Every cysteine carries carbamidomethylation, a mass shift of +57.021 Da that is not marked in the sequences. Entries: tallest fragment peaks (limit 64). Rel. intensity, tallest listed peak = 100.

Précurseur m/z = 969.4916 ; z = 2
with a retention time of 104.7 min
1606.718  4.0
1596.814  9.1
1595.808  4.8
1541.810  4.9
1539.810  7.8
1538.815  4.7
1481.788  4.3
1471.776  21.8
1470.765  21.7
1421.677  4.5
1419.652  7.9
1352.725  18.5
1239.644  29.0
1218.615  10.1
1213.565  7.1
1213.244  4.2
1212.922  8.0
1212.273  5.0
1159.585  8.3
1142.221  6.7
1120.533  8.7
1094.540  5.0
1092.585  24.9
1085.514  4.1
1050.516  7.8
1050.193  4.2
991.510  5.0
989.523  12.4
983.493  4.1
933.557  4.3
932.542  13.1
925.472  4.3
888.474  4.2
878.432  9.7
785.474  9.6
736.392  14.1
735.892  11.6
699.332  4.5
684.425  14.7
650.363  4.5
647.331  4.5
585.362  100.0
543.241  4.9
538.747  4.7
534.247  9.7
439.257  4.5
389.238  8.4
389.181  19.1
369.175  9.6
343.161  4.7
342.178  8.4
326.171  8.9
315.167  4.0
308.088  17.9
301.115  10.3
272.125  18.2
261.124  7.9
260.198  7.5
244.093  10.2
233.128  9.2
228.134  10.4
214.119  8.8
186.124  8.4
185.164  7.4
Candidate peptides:
* GVDAGGELFCFTVPVELK	0.99
PTMs: only the fixed ones | Monoisotopic mass: 1936.9605 Da | Error: +4.2 ppm | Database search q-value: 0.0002
Assignments:
m/z 244.09: DAG internal
m/z 260.20: y2
m/z 272.13: b3
m/z 301.12: DAGG internal
m/z 315.17: a4
m/z 326.17: PVE internal
m/z 343.16: b4
m/z 389.24: y3
m/z 439.26: PVEL internal
m/z 585.36: y5
m/z 684.43: y6
m/z 699.33: b8
m/z 785.47: y7
m/z 932.54: y8
m/z 1092.59: y9
m/z 1239.64: y10
m/z 1352.73: y11
m/z 1481.79: y12
m/z 1538.82: y13
m/z 1539.81: y13+i
m/z 1595.81: y14
m/z 1596.81: y14+i

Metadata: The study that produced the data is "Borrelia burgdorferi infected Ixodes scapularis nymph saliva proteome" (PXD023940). Sample conditions: organism: Ixodes scapularis; material: saliva. Peptides were generated by digestion with trypsin. The mass spectrometer used for acquisition was Q Exactive.